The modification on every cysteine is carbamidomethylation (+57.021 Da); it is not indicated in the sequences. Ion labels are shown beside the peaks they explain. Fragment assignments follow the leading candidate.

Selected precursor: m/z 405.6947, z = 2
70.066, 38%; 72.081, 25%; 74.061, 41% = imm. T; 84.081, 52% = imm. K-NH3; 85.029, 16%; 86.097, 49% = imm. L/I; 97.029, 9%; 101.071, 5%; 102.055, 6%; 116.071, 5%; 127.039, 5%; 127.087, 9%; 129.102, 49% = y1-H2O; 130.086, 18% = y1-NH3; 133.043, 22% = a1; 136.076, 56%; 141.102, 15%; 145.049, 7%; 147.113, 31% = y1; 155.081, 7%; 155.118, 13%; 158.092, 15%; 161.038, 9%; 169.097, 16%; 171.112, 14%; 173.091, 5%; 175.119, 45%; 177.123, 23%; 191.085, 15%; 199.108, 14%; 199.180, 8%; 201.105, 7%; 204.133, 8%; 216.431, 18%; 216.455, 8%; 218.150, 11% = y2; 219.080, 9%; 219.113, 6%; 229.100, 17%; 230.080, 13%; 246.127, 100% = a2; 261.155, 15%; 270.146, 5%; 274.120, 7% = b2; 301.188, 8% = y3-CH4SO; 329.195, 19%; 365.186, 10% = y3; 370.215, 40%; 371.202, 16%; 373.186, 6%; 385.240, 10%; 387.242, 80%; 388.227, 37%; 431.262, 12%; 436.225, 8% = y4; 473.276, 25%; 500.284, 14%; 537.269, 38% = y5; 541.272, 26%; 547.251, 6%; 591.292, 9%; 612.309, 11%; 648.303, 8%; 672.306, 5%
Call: CITAM(+15.99)AK (confidence 99%)
PTMs: oxidation on M5 | Monoisotopic mass: 809.3775 Da | Precursor mass error: -3.3 ppm | Share of listed intensity explained: 35% | Bond coverage: 5 of 6 | From protein: Paxillin (PXN, P49023) | Residues: 546-552 | Neutral mass: 809.375 Da | Order not fixed by the main ion series: C1-I2

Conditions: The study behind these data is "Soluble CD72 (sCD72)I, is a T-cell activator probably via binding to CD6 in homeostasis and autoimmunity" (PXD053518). The sample was prepared from Homo sapiens. Proteins were cut into peptides with trypsin. Instrument and fragmentation method: Q Exactive HF, HCD.